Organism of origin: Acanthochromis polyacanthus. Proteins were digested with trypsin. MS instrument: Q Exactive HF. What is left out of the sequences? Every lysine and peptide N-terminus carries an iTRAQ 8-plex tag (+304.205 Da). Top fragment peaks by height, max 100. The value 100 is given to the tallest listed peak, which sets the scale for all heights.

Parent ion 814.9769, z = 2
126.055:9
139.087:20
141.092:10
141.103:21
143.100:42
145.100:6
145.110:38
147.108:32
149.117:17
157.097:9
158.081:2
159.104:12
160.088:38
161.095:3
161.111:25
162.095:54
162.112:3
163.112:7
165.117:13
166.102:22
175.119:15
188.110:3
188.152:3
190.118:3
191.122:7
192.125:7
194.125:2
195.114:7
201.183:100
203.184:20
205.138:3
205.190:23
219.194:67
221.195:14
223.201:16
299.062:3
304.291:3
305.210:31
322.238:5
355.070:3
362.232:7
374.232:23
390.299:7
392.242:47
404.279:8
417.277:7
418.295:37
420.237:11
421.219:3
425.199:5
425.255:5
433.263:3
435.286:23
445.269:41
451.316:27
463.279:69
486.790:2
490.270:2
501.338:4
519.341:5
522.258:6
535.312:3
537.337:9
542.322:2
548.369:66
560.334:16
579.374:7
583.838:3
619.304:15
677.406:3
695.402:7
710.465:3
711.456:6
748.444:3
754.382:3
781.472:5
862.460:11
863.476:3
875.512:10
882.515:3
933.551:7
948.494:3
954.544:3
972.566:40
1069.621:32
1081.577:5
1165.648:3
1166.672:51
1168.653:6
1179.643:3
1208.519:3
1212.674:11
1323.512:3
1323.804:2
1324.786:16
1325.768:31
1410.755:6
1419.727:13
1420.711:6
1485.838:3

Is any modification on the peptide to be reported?
No modification to report.

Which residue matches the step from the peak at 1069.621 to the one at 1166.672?
The gap comes to 97.051. The residue that fits is proline (P), residue mass 97.053.

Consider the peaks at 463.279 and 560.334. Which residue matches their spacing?
The spacing comes out at 97.055. That corresponds to proline (P), residue mass 97.053.

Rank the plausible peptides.
1. SAPPPPTEPK, very strong

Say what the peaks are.
451.316 -> y1 +K; 548.369 -> y2 +P; 677.406 -> y3 +E; 875.512 -> y5 +PT; 972.566 -> y6 +P; 486.790 -> y6^2; 1069.621 -> y7 +P; 535.312 -> y7^2; 1166.672 -> y8 +P; 583.838 -> y8^2; 392.242 -> b1 +S; 463.279 -> b2 +A; 560.334 -> b3 +P; 1081.577 -> b8; 954.544 -> y6-H2O; 445.269 -> b2-H2O; 542.322 -> b3-H2O; 435.286 -> a2; 425.199 -> internal PPTE; 522.258 -> internal PPPTE; 619.304 -> internal PPPPTE; 305.210 -> intact tag

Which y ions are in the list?
y1, y2, y3, y5, y6, y7 and y8.

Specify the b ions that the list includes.
b1, b2, b3 and b8.

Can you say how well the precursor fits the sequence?
Since the calculated m/z is 814.9770, the error works out to -0.1 ppm.

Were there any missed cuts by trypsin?
There are none.